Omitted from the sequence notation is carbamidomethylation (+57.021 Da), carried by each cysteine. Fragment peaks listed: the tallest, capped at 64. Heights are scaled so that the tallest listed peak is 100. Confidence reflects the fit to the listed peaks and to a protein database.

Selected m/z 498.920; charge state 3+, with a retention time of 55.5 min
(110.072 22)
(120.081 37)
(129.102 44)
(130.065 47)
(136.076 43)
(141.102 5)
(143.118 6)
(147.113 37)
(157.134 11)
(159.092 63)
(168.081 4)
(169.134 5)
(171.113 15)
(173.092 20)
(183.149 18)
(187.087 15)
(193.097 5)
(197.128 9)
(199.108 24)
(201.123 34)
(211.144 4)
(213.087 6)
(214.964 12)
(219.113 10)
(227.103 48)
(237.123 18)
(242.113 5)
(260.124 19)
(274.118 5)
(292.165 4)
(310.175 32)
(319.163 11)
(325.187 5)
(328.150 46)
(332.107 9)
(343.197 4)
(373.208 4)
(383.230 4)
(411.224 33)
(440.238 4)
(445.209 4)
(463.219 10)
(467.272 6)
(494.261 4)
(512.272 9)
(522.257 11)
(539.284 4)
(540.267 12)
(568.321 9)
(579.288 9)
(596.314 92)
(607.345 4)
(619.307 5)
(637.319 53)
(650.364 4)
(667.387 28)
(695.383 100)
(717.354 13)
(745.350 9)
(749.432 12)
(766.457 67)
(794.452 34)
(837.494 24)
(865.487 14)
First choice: KVDESWLPETYK [99%]
Chemical formula: C69H103N15O22; Calculated mass: 1493.7402 Da; Matched intensity: 34%; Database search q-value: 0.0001; Source protein: Increased recombination centers protein 22 (IRC22, P40006); Protein positions: 213-224; Order not shown by the fragments: K1-D3, E4-W6
What each peak is: 159.092 = imm W, 637.319 = y5, 328.150 = int(PET), 129.102 = y1-H2O, 136.076 = imm Y, 147.113 = y1, 411.224 = y3, 310.175 = y2, 717.354 = a6, 540.267 = y4, 319.163 = y5²⁺, 522.257 = y4-H2O, 745.350 = b6, 332.107 = int(DES), 325.187 = b3-H2O, 619.307 = y5-H2O, 292.165 = y2-H2O, 211.144 = b2-NH3, 343.197 = b3

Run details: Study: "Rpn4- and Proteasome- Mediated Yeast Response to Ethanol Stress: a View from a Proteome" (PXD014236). Species of origin: Saccharomyces cerevisiae. The sample: medium: YPD. The proteins had been digested by trypsin. Instrument = Q Exactive HF.